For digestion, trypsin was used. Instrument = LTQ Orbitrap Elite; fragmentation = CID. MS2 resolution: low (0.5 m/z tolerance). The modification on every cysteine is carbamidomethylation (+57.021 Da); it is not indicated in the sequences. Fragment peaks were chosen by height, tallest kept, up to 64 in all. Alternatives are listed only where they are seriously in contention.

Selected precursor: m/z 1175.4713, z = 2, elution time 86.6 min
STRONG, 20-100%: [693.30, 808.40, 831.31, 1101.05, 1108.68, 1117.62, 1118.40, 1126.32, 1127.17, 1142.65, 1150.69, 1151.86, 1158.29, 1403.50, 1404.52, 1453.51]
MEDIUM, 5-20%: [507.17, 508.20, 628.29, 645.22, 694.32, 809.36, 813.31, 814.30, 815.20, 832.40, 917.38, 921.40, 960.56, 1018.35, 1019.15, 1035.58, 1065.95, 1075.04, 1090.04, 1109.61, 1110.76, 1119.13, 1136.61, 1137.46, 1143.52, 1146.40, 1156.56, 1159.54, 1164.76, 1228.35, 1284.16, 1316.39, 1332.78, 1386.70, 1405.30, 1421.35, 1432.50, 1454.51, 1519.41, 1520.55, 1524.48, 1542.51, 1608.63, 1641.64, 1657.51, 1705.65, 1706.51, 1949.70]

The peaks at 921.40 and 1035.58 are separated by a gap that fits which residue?
Gap: 114.18 | Match: asparagine (N) | Residue mass: 114.04

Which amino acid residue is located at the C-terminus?
R = arginine.

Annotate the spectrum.
507.17 = y5 | 693.30 = y7 +GE | 808.40 = y8 +D | 921.40 = y9 +L | 1035.58 = y10 +N | 1150.69 = y11 +D | 1432.50 = y13 +S(ph)D | 1519.41 = y14 +S | 1705.65 = y15 +W | 1075.04 = y19(2+) | 645.22 = b6 | 831.31 = b7 +W | 1542.51 = b13 | 1657.51 = b14 +D | 628.29 = b6-17 | 813.31 = b7-18 | 814.30 = b7-17 | 1524.48 = b13-18 | 1126.32 = parent-98(2+) | 508.20 = y5 isotope | 809.36 = y8 isotope | 832.40 = b7 isotope | 1151.86 = y11 isotope | 1520.55 = y14 isotope | 1706.51 = y15 isotope

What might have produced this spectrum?
SNISGWWSS(ph)DDNLDGEGGAFR (confidence 0.90); SNISGWWS(ph)SDDNLDGEGGAFR (confidence 0.05)

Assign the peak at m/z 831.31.
The signal at m/z 831.31 corresponds to b7, namely the first 7 residues (SNISGWW), charge 1+.

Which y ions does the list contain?
y5, y7, y8, y9, y10, y11, y13, y14, y15 and y19.

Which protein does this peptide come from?
Disks large-associated protein 4 (Dlgap4, B1AZP2), residues 199 to 219.

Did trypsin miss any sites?
No site was missed.